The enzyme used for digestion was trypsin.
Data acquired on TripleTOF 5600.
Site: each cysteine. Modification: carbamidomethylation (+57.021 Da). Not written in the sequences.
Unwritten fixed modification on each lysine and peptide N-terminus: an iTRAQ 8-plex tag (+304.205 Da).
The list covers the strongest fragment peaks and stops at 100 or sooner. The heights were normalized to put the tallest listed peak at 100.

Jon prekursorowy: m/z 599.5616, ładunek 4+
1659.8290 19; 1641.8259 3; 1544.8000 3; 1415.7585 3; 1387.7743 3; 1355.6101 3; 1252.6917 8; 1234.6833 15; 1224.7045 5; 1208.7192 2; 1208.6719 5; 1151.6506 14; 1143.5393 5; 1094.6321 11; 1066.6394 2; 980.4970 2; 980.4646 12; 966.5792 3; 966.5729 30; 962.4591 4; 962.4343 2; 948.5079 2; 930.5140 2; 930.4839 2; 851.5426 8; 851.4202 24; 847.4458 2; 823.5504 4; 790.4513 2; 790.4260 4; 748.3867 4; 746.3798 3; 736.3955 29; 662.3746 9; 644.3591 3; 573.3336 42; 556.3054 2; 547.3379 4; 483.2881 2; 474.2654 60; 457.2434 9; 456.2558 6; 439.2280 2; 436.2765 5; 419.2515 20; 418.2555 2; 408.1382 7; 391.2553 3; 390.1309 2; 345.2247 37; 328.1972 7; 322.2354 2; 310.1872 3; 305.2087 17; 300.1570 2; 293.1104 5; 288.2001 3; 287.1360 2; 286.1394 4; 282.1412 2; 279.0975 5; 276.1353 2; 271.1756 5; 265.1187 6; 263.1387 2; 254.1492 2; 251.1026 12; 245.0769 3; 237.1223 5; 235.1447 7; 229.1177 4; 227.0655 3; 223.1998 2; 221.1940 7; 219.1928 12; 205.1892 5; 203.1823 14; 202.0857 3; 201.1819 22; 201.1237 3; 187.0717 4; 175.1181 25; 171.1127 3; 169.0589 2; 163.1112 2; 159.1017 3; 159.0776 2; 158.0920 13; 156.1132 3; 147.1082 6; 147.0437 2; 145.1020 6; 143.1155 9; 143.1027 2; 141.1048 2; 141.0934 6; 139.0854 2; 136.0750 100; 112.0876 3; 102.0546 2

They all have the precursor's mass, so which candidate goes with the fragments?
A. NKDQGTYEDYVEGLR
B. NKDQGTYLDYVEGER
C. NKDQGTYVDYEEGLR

NKDQGTYEDYVEGLR, candidate A.

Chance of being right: 99%
What each peak is: y1 175.12; y2 288.20; y3 345.22; y4 474.27; y5 573.33; y6 736.40; y7 851.42; y8 980.46; y9 1143.54; b1 419.25; b2 851.54; b3 966.58; b4 1094.63; b5 1151.65; b6 1252.69; b7 1415.76; b8 1544.80; b9 1659.83; y1-NH3 158.09; y2-NH3 271.18; y3-NH3 328.20; y4-H2O 456.26; y4-NH3 457.24; y4-NH3++ 229.12; y5-NH3 556.31; y8-H2O 962.46; b6-H2O 1234.68; b9-H2O 1641.83; a1 391.26; a2 823.55; a4 1066.64; a6 1224.70; a7 1387.77; internal GL-CO 143.12; internal EG-H2O 169.06; internal GL 171.11; internal EG 187.07; internal ED-H2O 227.07; internal YV-CO 235.14; internal TY-CO 237.12; internal ED 245.08; internal DY-CO 251.10; internal YV 263.14; internal TY 265.12; internal DY 279.10; internal VEG 286.14; internal YE 293.11; internal YED 408.14; E immonium 102.05; R-NH3 immonium 112.09; Y immonium 136.08; intact tag 305.21